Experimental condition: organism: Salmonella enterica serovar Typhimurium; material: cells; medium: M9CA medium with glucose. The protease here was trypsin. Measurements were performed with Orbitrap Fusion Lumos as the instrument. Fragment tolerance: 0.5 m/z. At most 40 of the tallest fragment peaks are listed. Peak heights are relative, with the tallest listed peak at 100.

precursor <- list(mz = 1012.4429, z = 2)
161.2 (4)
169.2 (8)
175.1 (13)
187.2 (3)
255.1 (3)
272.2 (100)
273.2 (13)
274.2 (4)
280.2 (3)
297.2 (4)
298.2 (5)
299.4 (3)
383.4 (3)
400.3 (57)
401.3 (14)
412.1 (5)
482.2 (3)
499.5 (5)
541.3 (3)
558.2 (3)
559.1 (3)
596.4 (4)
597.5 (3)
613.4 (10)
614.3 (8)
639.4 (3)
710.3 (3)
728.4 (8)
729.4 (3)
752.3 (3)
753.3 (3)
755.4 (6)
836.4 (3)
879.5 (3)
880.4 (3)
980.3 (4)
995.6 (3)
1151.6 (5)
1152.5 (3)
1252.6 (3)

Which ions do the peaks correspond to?
a2 = 161.2; y1 = 175.1; y2-NH3 = 255.1; y2 = 272.2; y3 = 400.3; y3 iso1 = 401.3; y4-NH3 = 482.2; y4 = 499.5; b6-H2O = 558.2; y5-NH3 = 596.4; y5 = 613.4; y6-H2O = 710.3; y6 = 728.4; y6 iso1 = 729.4; b8-NH3 = 755.4; y7 = 879.5; y8 = 980.3; y10 = 1151.6; y10 iso1 = 1152.5; y11 = 1252.6

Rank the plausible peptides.
GMGESNPVTGNTC[Trioxidation]DNVKPR
Assignment confidence: good

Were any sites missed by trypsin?
No missed cleavages.

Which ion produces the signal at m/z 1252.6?
That's y11 at m/z 1252.6, in other words the last 11 residues (TGNTCDNVKPR), charge 1+.

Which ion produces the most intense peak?
m/z 272.2 is labelled y2, which refers to the last 2 residues (PR), charge 1+.

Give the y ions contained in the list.
y1, y2, y3, y4, y5, y6, y7, y8, y10 and y11.